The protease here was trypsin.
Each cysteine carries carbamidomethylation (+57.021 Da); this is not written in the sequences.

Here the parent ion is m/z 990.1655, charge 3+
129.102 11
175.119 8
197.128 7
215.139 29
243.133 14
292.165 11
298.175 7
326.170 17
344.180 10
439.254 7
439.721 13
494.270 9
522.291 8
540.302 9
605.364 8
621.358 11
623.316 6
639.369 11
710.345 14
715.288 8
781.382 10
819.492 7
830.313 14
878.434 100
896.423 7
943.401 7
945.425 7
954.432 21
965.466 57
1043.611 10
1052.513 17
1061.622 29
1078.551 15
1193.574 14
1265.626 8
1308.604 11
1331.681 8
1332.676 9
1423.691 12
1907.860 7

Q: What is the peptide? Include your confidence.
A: EITLTVYKIPGETNTDDLSPASEAFTR [99%]

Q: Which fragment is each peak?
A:
878.434  y8
965.466  y9
1061.622  b9
215.139  a2
954.432  y18++
326.170  b3-H2O
1078.551  y10
1193.574  y11
243.133  b2
710.345  y6
439.721  y8++
1308.604  y12
639.369  b6-H2O
292.165  int. YK
344.180  b3
781.382  y7
1043.611  b9-H2O
494.270  y4
540.302  b5-H2O
175.119  y1
298.175  int. LSP
439.254  b4-H2O
1907.860  y18
945.425  y18-H2O++
623.316  y5

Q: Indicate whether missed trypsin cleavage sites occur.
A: Cleavage did not occur after K8; the total is 1.

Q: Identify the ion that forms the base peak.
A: m/z 878.434 is assigned as y8, that is, the last 8 residues (PASEAFTR), charge 1+.